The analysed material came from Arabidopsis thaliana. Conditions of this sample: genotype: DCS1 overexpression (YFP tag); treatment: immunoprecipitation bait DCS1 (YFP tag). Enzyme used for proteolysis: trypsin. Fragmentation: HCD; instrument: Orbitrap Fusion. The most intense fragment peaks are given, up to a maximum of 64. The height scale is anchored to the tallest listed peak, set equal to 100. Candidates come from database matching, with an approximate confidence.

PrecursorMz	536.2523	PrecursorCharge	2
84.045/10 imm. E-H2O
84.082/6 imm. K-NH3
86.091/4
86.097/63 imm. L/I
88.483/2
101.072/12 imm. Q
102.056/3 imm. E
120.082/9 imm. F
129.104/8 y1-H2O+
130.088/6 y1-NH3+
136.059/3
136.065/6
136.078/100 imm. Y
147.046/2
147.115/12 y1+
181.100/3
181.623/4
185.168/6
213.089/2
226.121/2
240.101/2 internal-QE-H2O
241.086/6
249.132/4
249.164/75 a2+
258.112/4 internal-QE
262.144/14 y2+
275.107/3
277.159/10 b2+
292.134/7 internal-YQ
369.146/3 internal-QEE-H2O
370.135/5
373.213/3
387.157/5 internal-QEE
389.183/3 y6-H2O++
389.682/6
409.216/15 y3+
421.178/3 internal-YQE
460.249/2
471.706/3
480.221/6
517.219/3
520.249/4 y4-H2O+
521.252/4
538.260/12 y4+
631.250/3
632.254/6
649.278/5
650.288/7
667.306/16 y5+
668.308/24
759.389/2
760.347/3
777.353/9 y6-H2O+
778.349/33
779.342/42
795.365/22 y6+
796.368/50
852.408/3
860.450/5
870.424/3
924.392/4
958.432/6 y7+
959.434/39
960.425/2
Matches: {"LYQEEFDK": 0.99}
Chemical formula: C49H70N10O17
Share of listed intensity explained: 59%
Backbone bonds with an ion: 7 of 7
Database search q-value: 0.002
Peptide ends: one end was not made by the enzyme